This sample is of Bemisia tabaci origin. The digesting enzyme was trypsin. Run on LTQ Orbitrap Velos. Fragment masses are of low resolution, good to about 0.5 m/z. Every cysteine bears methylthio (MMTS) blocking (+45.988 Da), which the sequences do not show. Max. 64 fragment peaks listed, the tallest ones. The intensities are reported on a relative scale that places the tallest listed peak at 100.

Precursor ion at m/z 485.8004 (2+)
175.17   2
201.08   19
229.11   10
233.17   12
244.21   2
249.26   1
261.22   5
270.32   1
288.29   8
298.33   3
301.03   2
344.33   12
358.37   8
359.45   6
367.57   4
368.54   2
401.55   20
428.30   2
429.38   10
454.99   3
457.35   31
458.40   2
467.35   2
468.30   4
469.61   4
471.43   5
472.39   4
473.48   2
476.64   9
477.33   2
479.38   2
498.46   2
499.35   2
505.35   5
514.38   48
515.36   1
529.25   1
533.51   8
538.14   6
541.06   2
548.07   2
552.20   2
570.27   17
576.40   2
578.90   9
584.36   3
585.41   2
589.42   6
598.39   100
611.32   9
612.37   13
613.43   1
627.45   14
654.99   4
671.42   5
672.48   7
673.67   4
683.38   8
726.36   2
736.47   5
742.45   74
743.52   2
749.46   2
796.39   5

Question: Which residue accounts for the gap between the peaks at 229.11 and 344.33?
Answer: The distance between the peaks is 115.22, which fits the residue mass of aspartate (D), 115.03.

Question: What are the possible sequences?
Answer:
#1 DIDIIIIR (confidence 99%)

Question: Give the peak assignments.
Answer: 175.17: y1 | 288.29: y2 | 514.38: y4 | 627.45: y5 | 742.45: y6 | 229.11: b2 | 344.33: b3 | 457.35: b4 | 570.27: b5 | 683.38: b6 | 796.39: b7 | 201.08: a2 | 476.64: parent-H2O^2+ | 458.40: b4 iso1 | 515.36: y4 iso1 | 743.52: y6 iso1

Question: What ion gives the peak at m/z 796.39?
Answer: The peak at m/z 796.39 comes from b7, that is, the first 7 residues (DIDIIII), charge 1+.